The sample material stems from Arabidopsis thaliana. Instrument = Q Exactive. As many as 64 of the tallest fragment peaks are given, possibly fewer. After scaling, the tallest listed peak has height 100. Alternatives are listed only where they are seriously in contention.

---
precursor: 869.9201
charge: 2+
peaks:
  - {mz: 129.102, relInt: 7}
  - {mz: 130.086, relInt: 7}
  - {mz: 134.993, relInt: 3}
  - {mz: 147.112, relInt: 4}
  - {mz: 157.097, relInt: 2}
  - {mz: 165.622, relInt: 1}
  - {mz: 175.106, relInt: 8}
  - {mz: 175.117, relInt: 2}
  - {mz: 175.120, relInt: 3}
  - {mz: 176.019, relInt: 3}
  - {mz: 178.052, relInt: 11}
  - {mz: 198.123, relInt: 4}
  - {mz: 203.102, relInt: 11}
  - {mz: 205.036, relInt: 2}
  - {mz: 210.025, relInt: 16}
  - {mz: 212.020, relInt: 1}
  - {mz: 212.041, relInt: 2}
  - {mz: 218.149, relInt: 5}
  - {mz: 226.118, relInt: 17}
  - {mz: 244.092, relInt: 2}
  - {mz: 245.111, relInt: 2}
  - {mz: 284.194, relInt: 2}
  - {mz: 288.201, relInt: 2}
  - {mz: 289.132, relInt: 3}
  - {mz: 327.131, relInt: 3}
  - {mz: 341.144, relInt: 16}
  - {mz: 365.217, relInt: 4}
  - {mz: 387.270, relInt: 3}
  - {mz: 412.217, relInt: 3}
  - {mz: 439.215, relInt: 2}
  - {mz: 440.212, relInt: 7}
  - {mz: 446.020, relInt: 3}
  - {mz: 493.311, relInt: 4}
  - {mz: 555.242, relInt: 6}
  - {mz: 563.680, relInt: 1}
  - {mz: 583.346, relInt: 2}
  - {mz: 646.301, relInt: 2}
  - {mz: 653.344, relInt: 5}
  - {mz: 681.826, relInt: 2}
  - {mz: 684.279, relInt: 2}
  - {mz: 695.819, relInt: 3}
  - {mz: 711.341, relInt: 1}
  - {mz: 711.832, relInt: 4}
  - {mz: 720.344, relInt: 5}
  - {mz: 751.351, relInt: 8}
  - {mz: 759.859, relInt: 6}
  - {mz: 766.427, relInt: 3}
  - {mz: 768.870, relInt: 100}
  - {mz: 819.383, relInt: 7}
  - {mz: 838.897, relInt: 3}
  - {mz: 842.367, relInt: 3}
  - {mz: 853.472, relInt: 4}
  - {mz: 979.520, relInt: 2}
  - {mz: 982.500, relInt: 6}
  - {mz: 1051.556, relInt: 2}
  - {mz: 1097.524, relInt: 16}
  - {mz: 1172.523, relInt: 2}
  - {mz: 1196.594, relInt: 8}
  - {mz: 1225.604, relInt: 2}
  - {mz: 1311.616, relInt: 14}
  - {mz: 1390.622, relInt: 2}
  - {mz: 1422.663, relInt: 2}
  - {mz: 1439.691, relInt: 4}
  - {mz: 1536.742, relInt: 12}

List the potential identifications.
* TTPQDVDESIC[+57.0215]KFAK (high, 99%)

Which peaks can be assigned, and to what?
129.102 y1-18; 130.086 y1-17; 147.112 y1; 175.106 a2; 198.123 int PQ-28; 203.102 b2; 218.149 y2; 226.118 int PQ; 244.092 int QD; 289.132 int C[+57.0215]K; 341.144 int PQD; 365.217 y3; 440.212 int PQDV; 493.311 y4; 555.242 int PQDVD; 653.344 y5; 684.279 int PQDVDE; 711.341 y12-18^2; 711.832 y12-17^2; 720.344 y12^2; 759.859 y13-18^2; 766.427 y6; 768.870 y13^2; 982.500 y8; 1097.524 y9; 1196.594 y10; 1311.616 y11; 1422.663 y12-17; 1439.691 y12; 1536.742 y13

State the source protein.
Small ribosomal subunit protein uS15z (RPS13A, P59223), residues 28 to 42.

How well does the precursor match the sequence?
Taking 869.9195 as the calculated m/z, the error equals +0.7 ppm.

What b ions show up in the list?
b2.

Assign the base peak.
That peak, m/z 768.870, is y13^2: the last 13 residues (PQDVDESICKFAK), charge 2+.